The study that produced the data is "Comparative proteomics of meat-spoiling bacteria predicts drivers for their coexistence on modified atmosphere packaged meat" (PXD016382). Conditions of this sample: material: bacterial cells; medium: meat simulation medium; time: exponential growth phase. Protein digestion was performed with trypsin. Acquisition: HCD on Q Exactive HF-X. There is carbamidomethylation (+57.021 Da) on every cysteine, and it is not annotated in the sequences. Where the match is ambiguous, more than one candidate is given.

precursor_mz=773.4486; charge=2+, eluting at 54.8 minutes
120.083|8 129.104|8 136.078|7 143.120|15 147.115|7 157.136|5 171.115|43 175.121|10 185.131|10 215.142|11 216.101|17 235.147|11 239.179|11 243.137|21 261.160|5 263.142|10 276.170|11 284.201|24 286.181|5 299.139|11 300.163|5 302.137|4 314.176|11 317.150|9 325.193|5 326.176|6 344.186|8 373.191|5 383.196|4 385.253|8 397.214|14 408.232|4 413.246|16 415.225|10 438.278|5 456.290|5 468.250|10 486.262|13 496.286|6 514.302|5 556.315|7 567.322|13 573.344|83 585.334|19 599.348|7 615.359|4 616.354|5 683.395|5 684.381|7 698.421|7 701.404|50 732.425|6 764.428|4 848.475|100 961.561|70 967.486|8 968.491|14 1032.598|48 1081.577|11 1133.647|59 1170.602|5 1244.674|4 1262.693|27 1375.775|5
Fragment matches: y_1 at 175.121 | y_2 at 276.170 | y_5 at 573.344 | y_6 at 701.404 | y_7 at 848.475 | y_8 at 961.561 | y_9 at 1032.598 | y_10 at 1133.647 | y_10++ at 567.322 | y_11 at 1262.693 | y_12 at 1375.775 | b_2 at 171.115 | b_3 at 284.201 | b_4 at 413.246 | b_6 at 585.334 | b_7 at 698.421 | y_5-NH3 at 556.315 | y_6-H2O at 683.395 | y_6-NH3 at 684.381 | y_11-H2O at 1244.674 | b_5-H2O at 496.286 | a_2 at 143.120 | a_4 at 385.253 | int AL-CO at 157.136 | int AL at 185.131 | int LE-CO at 215.142 | int LE at 243.137 | int TAL at 286.181 | int ETA at 302.137 | int ALE at 314.176 | int LET-H2O at 326.176 | int LET at 344.186 | int FQP at 373.191 | int ALET at 415.225 | F immonium at 120.083
Call: VALETALFQPTVTR (firm, 99%)
Mods: none
Formula: C70H116N18O21
Theoretical neutral mass: 1544.8562 Da
Precursor error: +17.1 ppm
Bond coverage: 10 of 13
Protein match: Phenylalanine--tRNA ligase beta subunit (pheT, A0A1D2L887)
Protein's organism: Brochothrix thermosphacta
Observed mass: 1544.883 Da